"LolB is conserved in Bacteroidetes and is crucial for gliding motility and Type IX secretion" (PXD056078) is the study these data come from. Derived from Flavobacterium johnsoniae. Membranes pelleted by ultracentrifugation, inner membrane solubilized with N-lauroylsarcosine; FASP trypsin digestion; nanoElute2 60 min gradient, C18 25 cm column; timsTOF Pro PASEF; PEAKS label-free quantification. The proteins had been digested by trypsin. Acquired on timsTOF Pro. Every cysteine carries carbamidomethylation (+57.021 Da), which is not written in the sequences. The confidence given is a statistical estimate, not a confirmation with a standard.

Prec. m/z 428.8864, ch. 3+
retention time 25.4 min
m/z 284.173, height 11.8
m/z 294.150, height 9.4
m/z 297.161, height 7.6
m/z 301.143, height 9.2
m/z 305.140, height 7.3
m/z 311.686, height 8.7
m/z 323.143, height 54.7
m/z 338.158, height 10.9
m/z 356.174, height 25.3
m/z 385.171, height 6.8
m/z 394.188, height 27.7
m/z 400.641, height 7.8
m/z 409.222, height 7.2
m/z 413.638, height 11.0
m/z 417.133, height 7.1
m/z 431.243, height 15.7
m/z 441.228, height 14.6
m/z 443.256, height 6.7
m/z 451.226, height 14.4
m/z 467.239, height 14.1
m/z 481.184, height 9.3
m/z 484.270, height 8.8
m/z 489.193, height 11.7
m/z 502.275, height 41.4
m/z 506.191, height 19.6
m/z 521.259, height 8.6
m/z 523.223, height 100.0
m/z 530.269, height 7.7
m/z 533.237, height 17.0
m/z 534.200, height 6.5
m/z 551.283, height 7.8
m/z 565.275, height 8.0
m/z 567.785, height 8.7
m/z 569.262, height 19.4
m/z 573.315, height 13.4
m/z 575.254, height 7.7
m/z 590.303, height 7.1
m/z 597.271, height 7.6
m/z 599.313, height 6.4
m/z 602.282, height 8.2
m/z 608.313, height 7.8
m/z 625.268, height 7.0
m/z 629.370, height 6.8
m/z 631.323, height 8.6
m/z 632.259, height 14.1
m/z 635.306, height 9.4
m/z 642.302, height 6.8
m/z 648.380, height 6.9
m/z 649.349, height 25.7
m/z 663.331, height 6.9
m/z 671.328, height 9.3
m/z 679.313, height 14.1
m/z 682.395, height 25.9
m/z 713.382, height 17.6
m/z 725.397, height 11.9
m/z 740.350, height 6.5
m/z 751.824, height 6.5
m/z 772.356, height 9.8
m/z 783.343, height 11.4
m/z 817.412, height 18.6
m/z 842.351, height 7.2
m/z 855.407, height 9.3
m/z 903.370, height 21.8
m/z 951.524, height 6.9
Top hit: ANHAELFAFHK
Confidence: 99%
Modifications: none
Chemical formula: C60H85N17O15
Calculated mass: 1283.6411 Da
Mass error: -2.9 ppm
Intensity explained: 38%
Backbone bonds with an ion: 7 of 10
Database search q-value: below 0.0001
Taxon: Flavobacterium johnsoniae
Precursor neutral mass: 1283.637 Da
Stretches of unproven order: A1-H3, H10-K11
Matched peaks:
| m/z | ion |
|---|---|
| 523.223 | b5 |
| 323.143 | b3 |
| 502.275 | y4 |
| 394.188 | b4 |
| 649.349 | y5 |
| 356.174 | int. AFH |
| 506.191 | b5-NH3 |
| 431.243 | y3 |
| 284.173 | y2 |
| 484.270 | y4-H2O |
| 305.140 | b3-H2O |